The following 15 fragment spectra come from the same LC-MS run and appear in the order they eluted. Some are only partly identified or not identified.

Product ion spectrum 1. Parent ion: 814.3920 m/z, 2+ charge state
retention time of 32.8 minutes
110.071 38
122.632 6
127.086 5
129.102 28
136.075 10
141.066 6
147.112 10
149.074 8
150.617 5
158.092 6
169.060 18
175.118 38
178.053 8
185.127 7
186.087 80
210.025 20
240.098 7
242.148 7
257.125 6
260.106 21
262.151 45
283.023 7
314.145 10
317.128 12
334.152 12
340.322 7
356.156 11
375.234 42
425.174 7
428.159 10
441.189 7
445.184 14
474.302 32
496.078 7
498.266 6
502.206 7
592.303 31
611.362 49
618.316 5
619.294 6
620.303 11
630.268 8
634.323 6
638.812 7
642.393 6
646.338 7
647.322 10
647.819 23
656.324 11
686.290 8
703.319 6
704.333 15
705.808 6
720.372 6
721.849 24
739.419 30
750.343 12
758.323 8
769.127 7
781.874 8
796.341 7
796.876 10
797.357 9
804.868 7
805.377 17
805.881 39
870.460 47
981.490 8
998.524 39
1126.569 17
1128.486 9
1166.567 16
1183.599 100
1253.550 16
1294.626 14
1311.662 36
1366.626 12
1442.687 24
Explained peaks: 175.12: y1 | 262.15: y2 | 375.23: y3 | 474.30: y4 | 611.36: y5 | 739.42: y6 | 870.46: y7 | 998.52: y8 | 1126.57: y9 | 1183.60: y10 | 592.30: y10^2 | 1311.66: y11 | 656.32: y11^2 | 1442.69: y12 | 721.85: y12^2 | 186.09: b2 | 317.13: b3 | 445.18: b4 | 502.21: b5 | 630.27: b6 | 758.32: b7 | 1253.55: b11 | 1366.63: b12 | 981.49: y8-17 | 1166.57: y10-17 | 1294.63: y11-17 | 647.32: y11-18^2 | 647.82: y11-17^2 | 169.06: b2-17 | 428.16: b4-17 | 158.09: a2 | 805.38: prec-18^2 | 805.88: prec-17^2 | 257.13: internal QQ | 260.11: internal QM | 314.15: internal QGQ | 110.07: immonium H
Sequence: GQMQGQQMQHVISR (0.99)

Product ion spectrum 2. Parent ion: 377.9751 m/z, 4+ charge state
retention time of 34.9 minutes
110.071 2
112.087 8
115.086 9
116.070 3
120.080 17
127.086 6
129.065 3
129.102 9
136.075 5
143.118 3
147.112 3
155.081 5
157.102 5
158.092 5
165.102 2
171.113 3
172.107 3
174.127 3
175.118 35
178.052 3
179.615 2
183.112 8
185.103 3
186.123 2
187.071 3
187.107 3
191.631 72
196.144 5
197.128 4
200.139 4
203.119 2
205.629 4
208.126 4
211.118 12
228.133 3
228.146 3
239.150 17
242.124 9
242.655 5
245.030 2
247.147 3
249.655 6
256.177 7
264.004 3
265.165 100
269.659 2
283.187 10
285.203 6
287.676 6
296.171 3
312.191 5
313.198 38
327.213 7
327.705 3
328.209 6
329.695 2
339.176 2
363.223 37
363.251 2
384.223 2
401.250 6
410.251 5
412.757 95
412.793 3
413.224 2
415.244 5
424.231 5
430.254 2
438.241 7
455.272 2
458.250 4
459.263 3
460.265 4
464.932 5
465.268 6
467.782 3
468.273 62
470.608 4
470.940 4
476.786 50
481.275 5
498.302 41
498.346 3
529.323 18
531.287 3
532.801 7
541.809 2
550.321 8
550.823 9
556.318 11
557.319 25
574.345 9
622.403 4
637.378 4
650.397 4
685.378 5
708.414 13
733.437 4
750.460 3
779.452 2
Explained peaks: 175.12: y1 | 401.25: y3 | 498.30: y4 | 249.66: y4^2 | 327.71: y5^2 | 363.22: y6^2 | 412.76: y7^2 | 476.79: y8^2 | 550.32: y9^2 | 470.61: y12^3 | 256.18: b2 | 313.20: b3 | 157.10: b3^2 | 410.25: b4 | 205.63: b4^2 | 557.32: b5 | 685.38: b6 | 158.09: y1-17 | 384.22: y3-17 | 481.28: y4-17 | 637.38: y5-17 | 708.41: y6-17 | 468.27: y8-17^2 | 541.81: y9-17^2 | 239.15: b2-17 | 120.08: b2-17^2 | 296.17: b3-17 | 285.20: a3 | 529.32: a5 | 127.09: internal GP-28 | 143.12: internal VA-28 | 155.08: internal GP | 171.11: internal VA | 200.14: internal QV-28 | 228.13: internal QV | 228.15: internal AR | 327.21: internal VAR | 455.27: internal QVAR | 458.25: internal RGPF | 112.09: immonium R-17 | 470.94: y12^3 isotope | 550.82: y9^2 isotope
Sequence: VRGPFQVARPP[Oxidation]LR (0.35) / VRGPFQVARPP[Oxidation]IR (0.35)
I/L variants: identical fragment masses.

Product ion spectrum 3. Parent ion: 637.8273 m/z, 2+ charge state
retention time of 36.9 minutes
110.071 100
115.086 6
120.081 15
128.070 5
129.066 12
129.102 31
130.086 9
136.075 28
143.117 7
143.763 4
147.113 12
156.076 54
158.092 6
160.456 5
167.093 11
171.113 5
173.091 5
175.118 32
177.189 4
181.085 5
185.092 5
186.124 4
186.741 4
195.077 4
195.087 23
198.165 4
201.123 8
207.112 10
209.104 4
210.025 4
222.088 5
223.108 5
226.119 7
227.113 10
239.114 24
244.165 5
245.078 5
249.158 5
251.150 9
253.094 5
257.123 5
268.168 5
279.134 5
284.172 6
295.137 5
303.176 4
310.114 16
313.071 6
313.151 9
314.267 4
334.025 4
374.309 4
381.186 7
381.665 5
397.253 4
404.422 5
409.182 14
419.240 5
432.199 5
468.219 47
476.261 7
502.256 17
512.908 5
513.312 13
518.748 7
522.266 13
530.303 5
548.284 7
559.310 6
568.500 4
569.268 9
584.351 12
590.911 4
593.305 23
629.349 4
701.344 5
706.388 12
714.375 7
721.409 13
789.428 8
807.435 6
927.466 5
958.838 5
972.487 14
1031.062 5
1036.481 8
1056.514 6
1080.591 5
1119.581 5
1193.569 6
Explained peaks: 156.08: y1 | 227.11: y2 | 468.22: y5 | 569.27: y6 | 195.09: b2 | 310.11: b3 | 409.18: b4 | 522.27: b5 | 593.31: b6 | 706.39: b7 | 807.44: b8 | 1119.58: b12 | 209.10: y2-18 | 789.43: b8-18 | 167.09: a2 | 381.19: a4 | 313.15: internal PGSA | 110.07: immonium H
Sequence: HGDVIAITPGSAH (0.99)

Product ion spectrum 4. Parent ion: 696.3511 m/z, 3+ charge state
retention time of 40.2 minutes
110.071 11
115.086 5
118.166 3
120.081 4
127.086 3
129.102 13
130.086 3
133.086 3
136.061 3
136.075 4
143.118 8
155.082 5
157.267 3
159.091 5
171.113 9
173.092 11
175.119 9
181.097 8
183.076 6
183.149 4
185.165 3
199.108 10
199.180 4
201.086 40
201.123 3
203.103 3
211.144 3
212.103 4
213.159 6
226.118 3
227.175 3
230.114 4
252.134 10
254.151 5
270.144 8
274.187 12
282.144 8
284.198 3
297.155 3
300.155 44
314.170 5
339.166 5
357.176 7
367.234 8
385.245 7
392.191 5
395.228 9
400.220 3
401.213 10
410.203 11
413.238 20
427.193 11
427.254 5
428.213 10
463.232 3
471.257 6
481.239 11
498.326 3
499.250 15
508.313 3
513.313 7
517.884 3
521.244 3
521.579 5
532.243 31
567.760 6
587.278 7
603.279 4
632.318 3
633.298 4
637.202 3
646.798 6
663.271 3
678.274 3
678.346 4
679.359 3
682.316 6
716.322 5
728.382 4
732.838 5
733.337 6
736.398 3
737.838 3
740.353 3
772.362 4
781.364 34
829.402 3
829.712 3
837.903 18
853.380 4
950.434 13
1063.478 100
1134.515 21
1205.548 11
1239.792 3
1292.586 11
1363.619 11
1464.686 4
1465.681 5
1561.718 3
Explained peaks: 175.12: y1 | 401.21: y3 | 587.28: y5 | 716.32: y6 | 853.38: y7 | 427.19: y7^2 | 950.43: y8 | 1063.48: y9 | 532.24: y9^2 | 1134.52: y10 | 567.76: y10^2 | 1205.55: y11 | 603.28: y11^2 | 1292.59: y12 | 646.80: y12^2 | 1363.62: y13 | 682.32: y13^2 | 732.84: y14^2 | 1561.72: y15 | 781.36: y15^2 | 837.90: y16^2 | 201.09: b2 | 300.16: b3 | 413.24: b4 | 772.36: y15-18^2 | 183.08: b2-18 | 282.14: b3-18 | 395.23: b4-18 | 508.31: b5-18 | 173.09: a2 | 385.25: a4 | 143.12: internal AV-28 | 171.11: internal AV | 181.10: internal PT-18 | 183.15: internal LP-28 | 185.17: internal VI-28 | 199.11: internal PT | 199.18: internal IL-28 | 211.14: internal LP | 212.10: internal ASA-18 | 213.16: internal VI | 227.18: internal IL | 230.11: internal ASA | 252.13: internal PTA-18 | 270.14: internal PTA | 284.20: internal AVI | 357.18: internal PTAS | 428.21: internal PTASA | 499.25: internal PTASAA | 663.27: internal P[Oxidation]PHEGE | 110.07: immonium H | 733.34: y14^2 isotope
Sequence: EAVILPTASAAP[Oxidation]PHEGEPER (0.90)

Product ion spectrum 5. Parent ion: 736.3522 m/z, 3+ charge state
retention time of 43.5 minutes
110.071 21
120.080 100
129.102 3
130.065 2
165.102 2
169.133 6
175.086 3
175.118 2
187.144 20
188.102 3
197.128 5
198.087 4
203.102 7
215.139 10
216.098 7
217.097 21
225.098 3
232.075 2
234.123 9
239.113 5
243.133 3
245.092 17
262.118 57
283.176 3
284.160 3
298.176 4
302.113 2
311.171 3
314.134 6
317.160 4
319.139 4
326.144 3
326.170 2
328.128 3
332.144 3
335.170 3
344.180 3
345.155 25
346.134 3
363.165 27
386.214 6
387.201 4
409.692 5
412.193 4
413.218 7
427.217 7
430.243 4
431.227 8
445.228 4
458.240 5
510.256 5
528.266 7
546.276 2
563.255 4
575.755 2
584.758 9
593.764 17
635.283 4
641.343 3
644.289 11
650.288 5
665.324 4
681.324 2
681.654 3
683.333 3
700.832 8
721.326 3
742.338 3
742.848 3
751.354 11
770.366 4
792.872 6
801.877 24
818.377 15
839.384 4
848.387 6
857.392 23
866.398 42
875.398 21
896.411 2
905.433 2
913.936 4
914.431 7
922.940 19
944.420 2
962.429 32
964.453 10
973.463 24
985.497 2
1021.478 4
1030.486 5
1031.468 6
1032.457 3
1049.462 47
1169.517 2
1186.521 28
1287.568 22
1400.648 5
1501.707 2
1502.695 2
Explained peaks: no assignments
Sequence: no reliable match

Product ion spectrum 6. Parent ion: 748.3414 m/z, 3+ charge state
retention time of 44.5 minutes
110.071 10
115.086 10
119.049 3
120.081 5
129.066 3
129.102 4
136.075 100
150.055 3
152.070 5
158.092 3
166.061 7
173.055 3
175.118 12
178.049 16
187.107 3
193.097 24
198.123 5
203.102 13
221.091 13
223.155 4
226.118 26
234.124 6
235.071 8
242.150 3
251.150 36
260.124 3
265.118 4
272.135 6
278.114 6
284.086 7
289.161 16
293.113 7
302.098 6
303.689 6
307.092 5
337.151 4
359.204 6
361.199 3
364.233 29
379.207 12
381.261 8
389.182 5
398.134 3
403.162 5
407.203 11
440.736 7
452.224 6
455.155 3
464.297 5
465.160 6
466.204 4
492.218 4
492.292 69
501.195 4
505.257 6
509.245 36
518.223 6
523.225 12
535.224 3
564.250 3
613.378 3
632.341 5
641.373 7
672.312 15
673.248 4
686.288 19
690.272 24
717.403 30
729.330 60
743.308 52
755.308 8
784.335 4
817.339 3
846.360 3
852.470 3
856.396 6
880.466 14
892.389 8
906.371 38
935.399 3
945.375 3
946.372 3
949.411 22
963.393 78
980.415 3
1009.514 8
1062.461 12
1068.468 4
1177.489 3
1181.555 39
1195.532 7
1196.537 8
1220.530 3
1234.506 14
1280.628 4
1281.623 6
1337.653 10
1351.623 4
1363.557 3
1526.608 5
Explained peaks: no assignments
Sequence: none found

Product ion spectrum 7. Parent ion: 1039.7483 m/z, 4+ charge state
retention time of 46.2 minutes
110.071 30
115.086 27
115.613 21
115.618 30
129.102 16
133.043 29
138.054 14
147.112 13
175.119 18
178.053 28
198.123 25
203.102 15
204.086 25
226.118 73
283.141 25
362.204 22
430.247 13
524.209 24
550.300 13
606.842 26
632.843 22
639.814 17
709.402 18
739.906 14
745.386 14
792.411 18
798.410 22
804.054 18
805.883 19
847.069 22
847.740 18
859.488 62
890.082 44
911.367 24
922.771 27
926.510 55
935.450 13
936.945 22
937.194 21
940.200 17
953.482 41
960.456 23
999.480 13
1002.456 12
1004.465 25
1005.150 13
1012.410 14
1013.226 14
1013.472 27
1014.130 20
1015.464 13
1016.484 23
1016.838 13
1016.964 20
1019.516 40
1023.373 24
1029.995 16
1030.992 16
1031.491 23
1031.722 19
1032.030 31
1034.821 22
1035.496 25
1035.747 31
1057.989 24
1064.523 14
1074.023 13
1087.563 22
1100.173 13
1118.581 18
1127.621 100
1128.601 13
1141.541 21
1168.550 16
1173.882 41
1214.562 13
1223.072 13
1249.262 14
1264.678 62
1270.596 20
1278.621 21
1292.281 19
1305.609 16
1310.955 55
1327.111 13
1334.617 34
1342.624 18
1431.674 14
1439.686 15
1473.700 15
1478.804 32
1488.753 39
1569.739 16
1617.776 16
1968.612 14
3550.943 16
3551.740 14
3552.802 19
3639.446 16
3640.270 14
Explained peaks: 147.11: y1 | 362.20: y4 | 859.49: y8 | 430.25: y8^2 | 1019.52: y9 | 1118.58: y10 | 1278.62: y11 | 639.81: y11^2 | 1488.75: y13 | 1617.78: y14 | 1310.96: y33^3 | 226.12: b2 | 283.14: b3 | 792.41: b7 | 550.30: b10^2 | 606.84: b11^2 | 1016.48: b17^2 | 1141.54: b19^2 | 804.05: b20^3 | 847.07: b21^3 | 1334.62: b22^2 | 890.08: b22^3 | 1439.69: b24^2 | 1013.47: b25^3 | 129.10: y1-18 | 198.12: a2 | 1035.50: prec-17^4 | 524.21: internal HQEE | 110.07: immonium H | 133.04: immonium C(cam) | 1035.75: prec-17^4 isotope
Sequence: PQGPQQRPPLLQQC[Carbamidomethyl]C[Carbamidomethyl]NELHQEEPLC[Carbamidomethyl]VC[Carbamidomethyl]PTLK[Carboxymethyl]GASK (0.35)

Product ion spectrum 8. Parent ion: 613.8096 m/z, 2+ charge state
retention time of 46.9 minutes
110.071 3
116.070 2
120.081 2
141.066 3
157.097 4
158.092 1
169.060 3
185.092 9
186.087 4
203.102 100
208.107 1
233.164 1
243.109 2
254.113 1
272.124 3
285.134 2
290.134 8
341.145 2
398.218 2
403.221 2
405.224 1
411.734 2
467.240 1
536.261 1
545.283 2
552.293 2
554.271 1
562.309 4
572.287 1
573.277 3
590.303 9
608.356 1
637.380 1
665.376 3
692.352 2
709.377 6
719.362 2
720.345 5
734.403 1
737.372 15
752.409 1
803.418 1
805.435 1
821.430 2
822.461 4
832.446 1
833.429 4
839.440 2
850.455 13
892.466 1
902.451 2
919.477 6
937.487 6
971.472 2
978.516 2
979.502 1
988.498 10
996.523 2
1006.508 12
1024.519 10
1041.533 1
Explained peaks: 203.10: y2 | 290.13: y3 | 1041.53: y10 | 186.09: b2 | 243.11: b3 | 590.30: b6 | 737.37: b7 | 850.46: b8 | 937.49: b9 | 1024.52: b10 | 185.09: y2-18 | 272.12: y3-18 | 169.06: b2-17 | 572.29: b6-18 | 573.28: b6-17 | 719.36: b7-18 | 720.35: b7-17 | 832.45: b8-18 | 833.43: b8-17 | 919.48: b9-18 | 1006.51: b10-18 | 158.09: a2 | 562.31: a6 | 709.38: a7 | 822.46: a8 | 996.52: a10 | 285.13: internal HF | 398.22: internal LHF | 405.22: internal GPLH | 608.36: internal PLHFI | 110.07: immonium H | 120.08: immonium F
Sequence: ANGPLHFISSPS (0.99)

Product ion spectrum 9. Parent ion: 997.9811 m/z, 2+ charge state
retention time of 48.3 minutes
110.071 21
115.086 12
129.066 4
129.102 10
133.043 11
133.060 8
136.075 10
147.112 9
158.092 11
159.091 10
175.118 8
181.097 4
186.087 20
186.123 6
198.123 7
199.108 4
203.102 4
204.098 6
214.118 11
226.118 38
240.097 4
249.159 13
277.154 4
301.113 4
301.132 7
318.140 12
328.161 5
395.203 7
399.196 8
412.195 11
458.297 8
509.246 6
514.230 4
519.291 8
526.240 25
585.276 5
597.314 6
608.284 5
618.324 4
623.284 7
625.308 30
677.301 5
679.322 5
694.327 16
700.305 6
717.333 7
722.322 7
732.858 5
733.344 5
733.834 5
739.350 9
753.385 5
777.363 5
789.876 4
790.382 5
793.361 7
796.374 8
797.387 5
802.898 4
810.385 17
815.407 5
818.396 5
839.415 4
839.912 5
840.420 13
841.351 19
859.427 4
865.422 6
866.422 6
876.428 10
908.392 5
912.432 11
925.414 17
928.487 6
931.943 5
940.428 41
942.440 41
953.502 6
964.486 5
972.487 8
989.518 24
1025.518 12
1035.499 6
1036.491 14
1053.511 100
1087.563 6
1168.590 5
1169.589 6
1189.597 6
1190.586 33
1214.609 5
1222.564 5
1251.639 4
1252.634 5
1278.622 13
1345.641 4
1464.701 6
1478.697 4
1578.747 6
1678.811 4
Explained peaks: 133.06: y1 | 204.10: y2 | 318.14: y3 | 717.33: y6 | 942.44: y8 | 395.20: b4 | 509.25: b5 | 623.28: b6 | 694.33: b7 | 940.43: b9 | 1053.51: b10 | 1278.62: b12 | 1464.70: b13 | 732.86: b13^2 | 1578.75: b14 | 789.88: b14^2 | 839.42: b15^2 | 931.94: b17^2 | 186.09: y2-18 | 301.11: y3-17 | 399.20: y4-18 | 700.31: y6-17 | 925.41: y8-17 | 677.30: b7-17 | 777.36: b8-64 | 876.43: b9-64 | 989.52: b10-64 | 1035.50: b10-18 | 1036.49: b10-17 | 912.43: a9 | 1025.52: a10 | 328.16: internal NVN | 412.20: internal PQW | 526.24: internal PQWN | 625.31: internal PQWNV | 739.35: internal PQWNVN | 110.07: immonium H | 159.09: immonium W | 790.38: b14^2 isotope | 839.91: b15^2 isotope
Sequence: GSIHNNAM[Oxidation]VLPQWNVNAN (0.99)

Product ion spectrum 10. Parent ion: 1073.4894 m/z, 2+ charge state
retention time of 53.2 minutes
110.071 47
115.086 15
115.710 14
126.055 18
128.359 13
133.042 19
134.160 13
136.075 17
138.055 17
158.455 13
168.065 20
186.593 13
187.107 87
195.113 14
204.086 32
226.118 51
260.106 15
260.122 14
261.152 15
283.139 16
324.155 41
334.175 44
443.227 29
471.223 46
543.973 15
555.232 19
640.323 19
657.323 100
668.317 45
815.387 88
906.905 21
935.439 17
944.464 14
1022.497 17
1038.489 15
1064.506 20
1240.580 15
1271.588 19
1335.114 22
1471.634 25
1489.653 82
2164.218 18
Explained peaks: 187.11: y2 | 334.18: y3 | 657.32: y6 | 555.23: b5 | 668.32: b6 | 815.39: b7 | 1489.65: b13 | 906.91: b16^2 | 1471.63: b13-18 | 640.32: a6 | 195.11: internal PP | 226.12: internal PQ | 324.16: internal PPE | 471.22: internal PPEF | 110.07: immonium H | 133.04: immonium C(cam)
Sequence: ISGC[Carbamidomethyl]HLFPQSTTC[Carbamidomethyl]PPEFPA (0.90)

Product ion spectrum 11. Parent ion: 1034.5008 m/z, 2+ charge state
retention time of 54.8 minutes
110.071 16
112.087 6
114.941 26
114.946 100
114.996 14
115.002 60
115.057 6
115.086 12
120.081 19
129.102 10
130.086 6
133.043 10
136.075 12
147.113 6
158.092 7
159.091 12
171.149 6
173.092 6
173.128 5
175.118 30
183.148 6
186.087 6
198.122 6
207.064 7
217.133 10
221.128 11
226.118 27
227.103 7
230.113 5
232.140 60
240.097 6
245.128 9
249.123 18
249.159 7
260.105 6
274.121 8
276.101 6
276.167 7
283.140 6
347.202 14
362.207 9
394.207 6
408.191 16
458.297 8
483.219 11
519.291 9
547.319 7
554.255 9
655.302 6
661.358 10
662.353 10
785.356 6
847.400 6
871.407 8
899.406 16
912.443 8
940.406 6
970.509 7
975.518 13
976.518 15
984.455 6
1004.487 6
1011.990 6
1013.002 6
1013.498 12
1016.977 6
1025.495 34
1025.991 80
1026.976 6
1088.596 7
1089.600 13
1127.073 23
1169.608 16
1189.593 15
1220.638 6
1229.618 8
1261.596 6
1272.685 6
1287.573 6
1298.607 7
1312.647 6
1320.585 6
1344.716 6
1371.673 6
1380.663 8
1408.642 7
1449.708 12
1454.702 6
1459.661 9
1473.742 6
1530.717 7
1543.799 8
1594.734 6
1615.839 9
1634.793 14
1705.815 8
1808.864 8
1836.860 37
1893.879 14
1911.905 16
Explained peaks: 175.12: y1 | 276.17: y2 | 347.20: y3 | 547.32: y5 | 661.36: y6 | 976.52: y9 | 1089.60: y10 | 1220.64: y11 | 1449.71: y13 | 1634.79: y15 | 1705.82: y16 | 249.12: b2 | 362.21: b3 | 847.40: b8 | 158.09: y1-17 | 221.13: a2 | 1025.50: prec-17^2 | 112.09: immonium R-17 | 120.08: immonium F | 1025.99: prec-17^2 isotope
Sequence: TFLAGQDNMLSN[Deamidated]INTVATR with an M+1 precursor (0.85)

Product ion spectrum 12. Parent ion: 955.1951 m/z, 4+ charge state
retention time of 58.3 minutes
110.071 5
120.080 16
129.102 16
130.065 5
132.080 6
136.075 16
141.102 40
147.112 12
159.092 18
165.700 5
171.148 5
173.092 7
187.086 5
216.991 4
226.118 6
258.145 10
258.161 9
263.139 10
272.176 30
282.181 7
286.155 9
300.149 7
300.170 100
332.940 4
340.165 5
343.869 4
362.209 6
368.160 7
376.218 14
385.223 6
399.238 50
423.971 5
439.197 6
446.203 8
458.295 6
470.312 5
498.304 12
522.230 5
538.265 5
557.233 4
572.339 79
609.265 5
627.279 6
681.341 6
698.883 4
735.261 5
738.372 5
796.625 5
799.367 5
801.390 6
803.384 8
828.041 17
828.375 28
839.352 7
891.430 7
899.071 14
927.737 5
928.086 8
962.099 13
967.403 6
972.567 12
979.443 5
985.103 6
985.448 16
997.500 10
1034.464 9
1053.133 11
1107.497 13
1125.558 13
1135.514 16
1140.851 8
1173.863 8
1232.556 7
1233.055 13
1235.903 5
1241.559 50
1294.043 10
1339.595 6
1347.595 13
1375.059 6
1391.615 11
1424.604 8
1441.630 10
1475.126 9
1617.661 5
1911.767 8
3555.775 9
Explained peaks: 147.11: y1 | 376.22: y3 | 572.34: y5 | 997.50: y8 | 1125.56: y9 | 681.34: y11^2 | 1135.51: y19^2 | 1241.56: y21^2 | 828.04: y21^3 | 1347.60: y23^2 | 927.74: y24^3 | 1441.63: y25^2 | 985.10: y26^3 | 1053.13: y28^3 | 1107.50: y29^3 | 300.17: b2 | 399.24: b3 | 498.30: b4 | 129.10: y1-18 | 258.15: y2-17 | 1034.46: y17-17^2 | 1232.56: y21-18^2 | 1233.06: y21-17^2 | 272.18: a2 | 470.31: a4 | 173.09: internal AT | 258.16: internal WV-28 | 263.14: internal VY | 286.16: internal WV | 362.21: internal VVY | 368.16: internal YGF | 385.22: internal WVV | 439.20: internal QFY | 538.27: internal VQFY | 110.07: immonium H | 120.08: immonium F | 136.08: immonium Y | 159.09: immonium W | 828.38: y21^3 isotope
Sequence: IWVVYGFATSPDPN[Deamidated]GKNDYESDHVQFYDPVTQK (0.85) / IWVVYGFATSPDPNGKN[Deamidated]DYESDHVQFYDPVTQK (0.05)
The fragments leave the site open.

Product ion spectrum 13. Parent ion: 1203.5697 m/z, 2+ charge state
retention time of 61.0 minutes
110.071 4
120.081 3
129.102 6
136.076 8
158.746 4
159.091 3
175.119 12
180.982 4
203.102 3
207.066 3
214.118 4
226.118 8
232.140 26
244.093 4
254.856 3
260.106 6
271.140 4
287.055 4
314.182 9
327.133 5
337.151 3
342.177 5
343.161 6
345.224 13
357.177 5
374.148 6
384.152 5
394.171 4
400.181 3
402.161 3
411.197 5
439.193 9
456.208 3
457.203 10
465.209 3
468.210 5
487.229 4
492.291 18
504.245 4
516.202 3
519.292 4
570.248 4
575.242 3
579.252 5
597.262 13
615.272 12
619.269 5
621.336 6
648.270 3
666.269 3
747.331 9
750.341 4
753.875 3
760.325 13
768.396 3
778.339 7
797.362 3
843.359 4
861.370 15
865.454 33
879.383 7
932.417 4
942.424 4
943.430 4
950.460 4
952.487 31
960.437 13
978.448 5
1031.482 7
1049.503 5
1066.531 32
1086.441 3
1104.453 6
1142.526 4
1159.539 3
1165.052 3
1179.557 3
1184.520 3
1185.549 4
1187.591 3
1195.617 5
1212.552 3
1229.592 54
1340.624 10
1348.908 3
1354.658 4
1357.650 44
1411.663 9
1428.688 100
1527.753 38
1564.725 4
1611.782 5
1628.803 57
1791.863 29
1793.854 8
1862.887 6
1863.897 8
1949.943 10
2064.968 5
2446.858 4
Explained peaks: 175.12: y1 | 232.14: y2 | 345.22: y3 | 492.29: y4 | 621.34: y5 | 768.40: y6 | 865.45: y7 | 952.49: y8 | 1066.53: y9 | 1229.59: y10 | 1357.65: y11 | 1428.69: y12 | 1527.75: y13 | 1628.80: y14 | 1791.86: y15 | 1862.89: y16 | 1949.94: y17 | 2064.97: y18 | 214.12: b3 | 271.14: b4 | 342.18: b5 | 457.20: b6 | 615.27: b8 | 778.34: b9 | 879.38: b10 | 978.45: b11 | 1411.66: y12-17 | 1611.78: y14-17 | 439.19: b6-18 | 597.26: b8-18 | 760.33: b9-18 | 861.37: b10-18 | 960.44: b11-18 | 1031.48: b12-18 | 1159.54: b13-18 | 314.18: a5 | 750.34: a9 | 950.46: a11 | 244.09: internal GAD | 343.16: internal VGAD | 120.08: immonium F | 136.08: immonium Y | 1863.90: y16 isotope
Sequence: GGVGADSAYTVAQYNSPFEFIGR (0.99)

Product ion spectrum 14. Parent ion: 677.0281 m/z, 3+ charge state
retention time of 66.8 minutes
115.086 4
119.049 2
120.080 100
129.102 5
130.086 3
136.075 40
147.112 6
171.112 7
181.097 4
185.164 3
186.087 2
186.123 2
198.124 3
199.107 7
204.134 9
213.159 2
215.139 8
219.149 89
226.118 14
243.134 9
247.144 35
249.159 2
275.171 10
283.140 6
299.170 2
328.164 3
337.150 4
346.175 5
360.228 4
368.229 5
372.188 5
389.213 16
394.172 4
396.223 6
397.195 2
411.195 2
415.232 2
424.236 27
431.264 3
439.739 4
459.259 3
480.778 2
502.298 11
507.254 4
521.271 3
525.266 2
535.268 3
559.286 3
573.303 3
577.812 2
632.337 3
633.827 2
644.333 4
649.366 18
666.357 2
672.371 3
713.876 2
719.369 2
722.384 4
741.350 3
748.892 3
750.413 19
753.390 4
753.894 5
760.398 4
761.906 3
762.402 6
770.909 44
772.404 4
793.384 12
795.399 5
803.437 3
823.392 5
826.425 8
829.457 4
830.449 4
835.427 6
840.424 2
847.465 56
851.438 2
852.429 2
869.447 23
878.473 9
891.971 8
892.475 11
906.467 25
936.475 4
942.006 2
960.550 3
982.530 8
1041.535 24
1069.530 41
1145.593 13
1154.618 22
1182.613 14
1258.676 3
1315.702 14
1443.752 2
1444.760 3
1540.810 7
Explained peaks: no assignments
Sequence: unknown

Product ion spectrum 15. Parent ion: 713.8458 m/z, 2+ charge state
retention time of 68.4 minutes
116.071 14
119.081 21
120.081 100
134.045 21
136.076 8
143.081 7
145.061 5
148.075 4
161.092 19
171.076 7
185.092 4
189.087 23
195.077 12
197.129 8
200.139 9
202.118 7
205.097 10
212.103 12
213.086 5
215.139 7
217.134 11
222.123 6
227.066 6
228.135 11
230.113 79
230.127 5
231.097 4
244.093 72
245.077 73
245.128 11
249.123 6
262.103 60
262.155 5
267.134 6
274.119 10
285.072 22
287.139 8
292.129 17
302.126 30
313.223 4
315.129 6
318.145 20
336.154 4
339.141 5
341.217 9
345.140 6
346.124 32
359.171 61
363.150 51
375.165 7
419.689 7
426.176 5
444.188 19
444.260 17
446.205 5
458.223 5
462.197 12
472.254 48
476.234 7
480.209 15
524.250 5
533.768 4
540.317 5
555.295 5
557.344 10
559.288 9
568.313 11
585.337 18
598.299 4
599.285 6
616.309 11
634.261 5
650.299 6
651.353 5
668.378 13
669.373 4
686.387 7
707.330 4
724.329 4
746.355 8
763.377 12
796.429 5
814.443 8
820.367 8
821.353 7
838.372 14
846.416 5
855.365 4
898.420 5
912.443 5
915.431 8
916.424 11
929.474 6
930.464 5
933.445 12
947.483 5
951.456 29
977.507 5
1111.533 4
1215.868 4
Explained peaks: 134.05: y1 | 262.10: y2 | 363.15: y3 | 476.23: y4 | 947.48: y8 | 189.09: b2 | 336.15: b3 | 480.21: b5 | 724.33: b7 | 838.37: b8 | 951.46: b9 | 244.09: y2-18 | 245.08: y2-17 | 345.14: y3-18 | 346.12: y3-17 | 458.22: y4-18 | 929.47: y8-18 | 930.46: y8-17 | 171.08: b2-18 | 318.15: b3-18 | 375.17: b4-18 | 462.20: b5-18 | 820.37: b8-18 | 821.35: b8-17 | 933.45: b9-18 | 161.09: a2 | 145.06: internal GS | 185.09: internal SP | 197.13: internal LT-18 | 200.14: internal NL-28 | 202.12: internal TQ-28 | 205.10: internal FG | 212.10: internal TQ-18 | 215.14: internal LT | 217.13: internal PF-28 | 228.14: internal NL | 230.11: internal TQ | 245.13: internal PF | 249.12: internal TF | 274.12: internal FGS-18 | 292.13: internal FGS | 341.22: internal NLL | 359.17: internal PFN | 446.21: internal SPFN | 472.25: internal PFNL | 585.34: internal PFNLL | 686.39: internal PFNLLT | 120.08: immonium F
Sequence: STFGSPFNLLTQD (0.99)

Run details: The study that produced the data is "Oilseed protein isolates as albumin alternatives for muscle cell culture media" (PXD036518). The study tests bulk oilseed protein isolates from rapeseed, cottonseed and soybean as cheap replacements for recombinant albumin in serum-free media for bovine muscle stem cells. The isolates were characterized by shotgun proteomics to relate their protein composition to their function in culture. Experimental condition: organism: Brassica napus; material: rapeseed protein isolate; extract: alkaline extraction, acid precipitation, soluble at pH 7.2, ultrafiltration 3 kDa. Proteolysis was carried out with trypsin. Instrument and fragmentation method: Orbitrap Exploris 480, HCD.